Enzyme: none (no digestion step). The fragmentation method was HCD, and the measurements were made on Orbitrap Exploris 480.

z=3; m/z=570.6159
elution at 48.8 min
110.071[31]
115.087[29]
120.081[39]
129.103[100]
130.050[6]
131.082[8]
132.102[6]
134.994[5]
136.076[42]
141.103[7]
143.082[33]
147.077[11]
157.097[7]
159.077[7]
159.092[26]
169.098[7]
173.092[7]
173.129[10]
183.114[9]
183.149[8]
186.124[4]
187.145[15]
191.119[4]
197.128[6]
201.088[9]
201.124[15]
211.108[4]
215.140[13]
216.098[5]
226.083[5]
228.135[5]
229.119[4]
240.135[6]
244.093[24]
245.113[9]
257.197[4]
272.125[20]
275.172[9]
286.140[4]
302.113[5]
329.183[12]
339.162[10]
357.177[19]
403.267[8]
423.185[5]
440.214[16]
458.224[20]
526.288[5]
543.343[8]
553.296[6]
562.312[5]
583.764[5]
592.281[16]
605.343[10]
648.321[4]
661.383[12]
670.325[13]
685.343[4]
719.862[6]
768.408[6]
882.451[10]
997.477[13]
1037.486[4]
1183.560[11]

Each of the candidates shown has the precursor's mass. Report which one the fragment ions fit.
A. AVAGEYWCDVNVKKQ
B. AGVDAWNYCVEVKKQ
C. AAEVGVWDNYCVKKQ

(C)

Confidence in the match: 99%
Labelled peaks:
136.08  immonium Y
143.08  b2
115.09  a2
159.09  immonium W
272.13  b3
357.18  internal-AEVG
592.28  y9 2+
997.48  y8
670.33  y11 2+
1183.56  y9
147.08  y1
882.45  y7
605.34  y5
275.17  y2
403.27  y3
130.05  y1-NH3
719.86  y12 2+
768.41  y6
583.76  y9-NH3 2+
286.14  internal-EVG